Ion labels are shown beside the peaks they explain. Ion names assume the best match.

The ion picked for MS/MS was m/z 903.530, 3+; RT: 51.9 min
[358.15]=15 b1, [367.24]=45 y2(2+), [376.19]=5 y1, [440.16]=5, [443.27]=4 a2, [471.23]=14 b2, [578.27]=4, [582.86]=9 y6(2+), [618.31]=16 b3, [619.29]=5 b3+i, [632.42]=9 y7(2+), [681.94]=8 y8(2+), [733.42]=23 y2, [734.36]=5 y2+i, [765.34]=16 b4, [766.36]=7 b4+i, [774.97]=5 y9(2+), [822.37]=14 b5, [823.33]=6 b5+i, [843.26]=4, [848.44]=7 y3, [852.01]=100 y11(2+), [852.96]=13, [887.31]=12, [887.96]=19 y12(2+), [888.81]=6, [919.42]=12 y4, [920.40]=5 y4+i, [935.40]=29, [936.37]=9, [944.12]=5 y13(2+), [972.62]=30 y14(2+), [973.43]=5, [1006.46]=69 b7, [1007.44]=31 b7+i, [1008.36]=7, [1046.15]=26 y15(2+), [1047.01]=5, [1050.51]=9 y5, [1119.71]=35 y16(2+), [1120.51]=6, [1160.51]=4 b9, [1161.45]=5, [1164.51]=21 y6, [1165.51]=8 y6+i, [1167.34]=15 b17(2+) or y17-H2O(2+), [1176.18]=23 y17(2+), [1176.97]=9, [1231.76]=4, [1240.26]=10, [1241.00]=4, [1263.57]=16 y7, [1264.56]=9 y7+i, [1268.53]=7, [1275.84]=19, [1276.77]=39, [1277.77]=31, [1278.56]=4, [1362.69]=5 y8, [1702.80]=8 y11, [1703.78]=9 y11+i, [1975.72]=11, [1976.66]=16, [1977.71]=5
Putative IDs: {"[+229.1629]-QIFFGLAPGWVVNMADK[+229.1629]K[+229.1629]": "firm, 99%"}
Elemental formula: C120[13C]12H205N26[15N]3O29S; Theoretical neutral mass: 2707.5492 Da; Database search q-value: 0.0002; Source protein: Large ribosomal subunit protein uL15m (MRPL15, Q9P015); Residues: 264-281; Organism: Homo sapiens; Observed mass: 2707.568 Da; Order not fixed by the main ion series: P8-G9

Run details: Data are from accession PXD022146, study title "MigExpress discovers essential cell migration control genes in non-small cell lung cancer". Derived from Homo sapiens. Proteomes of 54 non-small cell lung cancer cell lines, classed by measured migration speed, were profiled to find genes whose expression differs between fast- and slow-migrating cells. Cell lines were multiplexed with TMT10plex together with a pooled reference, and each plex was fractionated before LC-MS. Protease used: trypsin. Mass spectrometer: Orbitrap Fusion Lumos. Fragmentation method: CID. The fragment scans are low resolution (about ±0.5 m/z).